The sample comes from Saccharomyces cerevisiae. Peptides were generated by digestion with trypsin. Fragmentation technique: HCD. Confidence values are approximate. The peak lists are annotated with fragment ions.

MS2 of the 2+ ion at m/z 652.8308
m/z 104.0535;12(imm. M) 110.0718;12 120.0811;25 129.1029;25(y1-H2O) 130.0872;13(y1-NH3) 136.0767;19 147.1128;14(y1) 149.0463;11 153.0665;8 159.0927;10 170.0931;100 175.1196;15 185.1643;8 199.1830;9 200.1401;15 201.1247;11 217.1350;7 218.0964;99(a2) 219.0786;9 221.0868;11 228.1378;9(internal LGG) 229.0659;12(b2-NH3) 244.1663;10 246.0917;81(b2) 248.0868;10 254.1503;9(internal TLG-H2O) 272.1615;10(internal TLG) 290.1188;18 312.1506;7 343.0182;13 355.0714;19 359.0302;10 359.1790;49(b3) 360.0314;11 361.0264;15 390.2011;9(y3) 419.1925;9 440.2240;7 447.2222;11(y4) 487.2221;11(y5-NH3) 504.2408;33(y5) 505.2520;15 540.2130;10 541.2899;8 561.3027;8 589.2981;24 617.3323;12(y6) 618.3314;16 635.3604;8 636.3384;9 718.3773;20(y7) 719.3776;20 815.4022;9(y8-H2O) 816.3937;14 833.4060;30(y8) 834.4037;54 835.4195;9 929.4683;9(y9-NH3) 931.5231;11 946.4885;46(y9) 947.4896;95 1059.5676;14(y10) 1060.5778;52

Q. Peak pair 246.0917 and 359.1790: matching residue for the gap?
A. The difference is 113.0873, which corresponds to leucine or isoleucine (L/I), residue mass 113.0841.

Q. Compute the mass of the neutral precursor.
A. Take the m/z, subtract 1.00728, multiply what remains by 2, and you get 1303.647 Da.

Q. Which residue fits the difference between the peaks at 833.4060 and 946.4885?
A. A residue mass of 113.0841, that of leucine or isoleucine (L/I), matches the observed gap of 113.0825.

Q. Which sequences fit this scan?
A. NMIIDTLGGNEK [0.99]

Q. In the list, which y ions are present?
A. y1, y3, y4, y5, y6, y7, y8, y9 and y10.